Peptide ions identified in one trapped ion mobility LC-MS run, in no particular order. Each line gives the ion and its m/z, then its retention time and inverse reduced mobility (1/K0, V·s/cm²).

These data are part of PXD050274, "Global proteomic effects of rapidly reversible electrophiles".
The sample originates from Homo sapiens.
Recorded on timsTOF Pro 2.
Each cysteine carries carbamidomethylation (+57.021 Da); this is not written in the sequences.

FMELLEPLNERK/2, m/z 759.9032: 36.4 min, 1/K0 1.021
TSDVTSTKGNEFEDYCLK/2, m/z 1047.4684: 27.8 min, 1/K0 1.154
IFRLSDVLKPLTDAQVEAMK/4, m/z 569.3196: 44.3 min, 1/K0 0.874
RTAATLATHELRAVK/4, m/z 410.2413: 20.1 min, 1/K0 0.710
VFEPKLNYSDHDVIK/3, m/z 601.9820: 28.5 min, 1/K0 0.886
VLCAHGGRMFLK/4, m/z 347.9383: 23.5 min, 1/K0 0.710
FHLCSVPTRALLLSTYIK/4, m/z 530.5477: 39.6 min, 1/K0 0.810
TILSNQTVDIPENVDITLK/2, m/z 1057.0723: 40.3 min, 1/K0 1.180
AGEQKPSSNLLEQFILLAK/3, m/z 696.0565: 47.5 min, 1/K0 0.927
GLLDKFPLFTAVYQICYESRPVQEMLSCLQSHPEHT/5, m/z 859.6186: 55.3 min, 1/K0 1.026
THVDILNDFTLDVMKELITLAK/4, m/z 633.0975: 56.7 min, 1/K0 0.850
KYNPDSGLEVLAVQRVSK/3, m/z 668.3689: 30.0 min, 1/K0 0.947
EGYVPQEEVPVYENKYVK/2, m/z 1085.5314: 30.6 min, 1/K0 1.178
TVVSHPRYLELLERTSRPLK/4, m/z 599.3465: 30.0 min, 1/K0 0.825
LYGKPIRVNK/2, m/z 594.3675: 17.4 min, 1/K0 0.888
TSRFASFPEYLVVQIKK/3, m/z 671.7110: 37.4 min, 1/K0 0.902
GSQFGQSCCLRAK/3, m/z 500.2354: 19.7 min, 1/K0 0.748
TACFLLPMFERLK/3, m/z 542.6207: 44.1 min, 1/K0 0.812
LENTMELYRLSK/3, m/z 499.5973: 30.1 min, 1/K0 0.774
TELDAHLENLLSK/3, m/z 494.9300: 35.0 min, 1/K0 0.792